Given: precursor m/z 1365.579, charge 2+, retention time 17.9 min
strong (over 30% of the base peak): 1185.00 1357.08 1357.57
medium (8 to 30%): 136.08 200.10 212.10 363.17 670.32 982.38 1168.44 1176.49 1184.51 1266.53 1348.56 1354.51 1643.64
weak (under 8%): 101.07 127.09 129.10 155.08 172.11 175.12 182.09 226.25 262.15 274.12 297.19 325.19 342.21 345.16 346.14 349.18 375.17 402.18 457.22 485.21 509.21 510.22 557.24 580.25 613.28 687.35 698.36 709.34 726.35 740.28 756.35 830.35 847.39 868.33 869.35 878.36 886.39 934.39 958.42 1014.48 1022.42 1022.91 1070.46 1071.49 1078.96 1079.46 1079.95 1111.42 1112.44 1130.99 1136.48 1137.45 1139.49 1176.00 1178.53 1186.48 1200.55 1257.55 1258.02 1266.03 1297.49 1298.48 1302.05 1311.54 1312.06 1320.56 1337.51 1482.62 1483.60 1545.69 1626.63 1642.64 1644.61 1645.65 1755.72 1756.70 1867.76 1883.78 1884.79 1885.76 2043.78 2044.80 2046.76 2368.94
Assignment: QAYPNLC(+57.02)QLC(+57.02)KGEGENQC(+57.02)AC(+57.02)SSR 99%
Modified residues: carbamidomethylation on C7, carbamidomethylation on C10, carbamidomethylation on C18 and carbamidomethylation on C20; Chemical formula: C107H172N36O40S4; Calculated monoisotopic mass: 2729.1414 Da; Intensity explained: 43%; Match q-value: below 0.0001; Measured neutral mass: 2729.143 Da
Matched peaks:
175.12 → y1
262.15 → y2
349.18 → y3
509.21 → y4
580.25 → y5
740.28 → y6
868.33 → y7
982.38 → y8
1111.42 → y9
1168.44 → y10
1297.49 → y11
1354.51 → y12
1482.62 → y13
1642.64 → y14
1755.72 → y15
878.36 → y15^2
1883.78 → y16
1022.42 → y17^2
1078.96 → y18^2
1184.51 → y20^2
1266.03 → y21^2
200.10 → b2
363.17 → b3
687.35 → b6
847.39 → b7
869.35 → y15-H2O^2
1176.00 → y20-NH3^2
182.09 → b2-H2O
345.16 → b3-H2O
346.14 → b3-NH3
557.24 → b5-NH3
670.32 → b6-NH3
830.35 → b7-NH3
958.42 → b8-NH3
1071.49 → b9-NH3
1545.69 → b13-NH3
101.07 → a1
172.11 → a2
1357.08 → p-NH3^2
325.19 → internal PNL
375.17 → internal YPN
402.18 → internal LC(+57.02)Q
613.28 → internal PNLC(+57.02)Q
136.08 → imm. Y
1643.64 → y14 13C
1884.79 → y16 13C

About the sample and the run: Digestion protease: trypsin. Instrument | Orbitrap Exploris 480.